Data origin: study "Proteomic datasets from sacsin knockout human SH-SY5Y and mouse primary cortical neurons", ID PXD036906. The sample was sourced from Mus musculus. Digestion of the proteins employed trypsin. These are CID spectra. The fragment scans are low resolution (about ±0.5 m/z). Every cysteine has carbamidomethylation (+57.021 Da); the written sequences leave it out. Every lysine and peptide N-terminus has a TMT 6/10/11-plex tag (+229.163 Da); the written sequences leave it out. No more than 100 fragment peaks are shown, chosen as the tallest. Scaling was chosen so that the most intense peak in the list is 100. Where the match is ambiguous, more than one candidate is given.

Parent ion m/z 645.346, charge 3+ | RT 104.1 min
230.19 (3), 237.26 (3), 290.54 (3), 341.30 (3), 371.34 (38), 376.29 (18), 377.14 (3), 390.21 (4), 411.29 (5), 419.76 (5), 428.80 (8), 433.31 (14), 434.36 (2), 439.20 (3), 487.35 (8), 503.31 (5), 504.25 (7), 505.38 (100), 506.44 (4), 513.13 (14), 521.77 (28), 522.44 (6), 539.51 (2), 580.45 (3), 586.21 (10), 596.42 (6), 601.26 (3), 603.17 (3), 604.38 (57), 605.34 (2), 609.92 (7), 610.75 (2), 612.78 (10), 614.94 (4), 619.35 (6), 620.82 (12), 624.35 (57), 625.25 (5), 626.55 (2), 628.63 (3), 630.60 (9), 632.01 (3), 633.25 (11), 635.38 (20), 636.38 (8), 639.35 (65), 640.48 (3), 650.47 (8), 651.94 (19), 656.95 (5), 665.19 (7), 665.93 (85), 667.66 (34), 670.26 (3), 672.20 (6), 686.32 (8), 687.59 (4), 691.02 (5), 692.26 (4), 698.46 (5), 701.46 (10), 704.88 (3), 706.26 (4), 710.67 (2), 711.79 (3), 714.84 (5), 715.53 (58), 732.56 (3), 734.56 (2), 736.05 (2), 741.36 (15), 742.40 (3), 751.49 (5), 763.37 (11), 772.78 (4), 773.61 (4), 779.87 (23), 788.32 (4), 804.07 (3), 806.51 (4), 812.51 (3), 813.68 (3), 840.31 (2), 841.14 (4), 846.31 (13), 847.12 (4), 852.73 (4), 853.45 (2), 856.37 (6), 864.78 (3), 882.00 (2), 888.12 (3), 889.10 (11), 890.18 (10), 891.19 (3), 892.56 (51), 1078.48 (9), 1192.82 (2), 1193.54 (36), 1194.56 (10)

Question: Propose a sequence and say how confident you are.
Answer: CIFLEWDHVEK
Reliability: confident

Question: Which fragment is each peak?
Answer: 371.34 (y(4)++); 376.29 (y(1)); 377.14 (y(1) iso1); 390.21 (b(1)); 503.31 (b(2)); 505.38 (y(2)); 506.44 (y(2) iso1); 521.77 (y(6)++); 586.21 (y(7)++); 604.38 (y(3)); 605.34 (y(3) iso1); 639.35 (precursor-H2O+++); 650.47 (b(3)); 665.93 (b(8)++); 715.53 (b(9)++); 741.36 (y(4)); 742.40 (y(4) iso1); 763.37 (b(4)); 779.87 (b(10)++); 856.37 (y(5)); 892.56 (b(5)); 1078.48 (b(6)); 1193.54 (b(7)); 1194.56 (b(7) iso1)

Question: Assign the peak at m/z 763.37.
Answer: Peak m/z 763.37 -> b(4): the first 4 residues (CIFL), charge 1+.

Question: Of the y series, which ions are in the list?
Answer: y1, y2, y3, y4, y5, y6 and y7.

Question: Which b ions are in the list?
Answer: b1, b2, b3, b4, b5, b6, b7, b8, b9 and b10.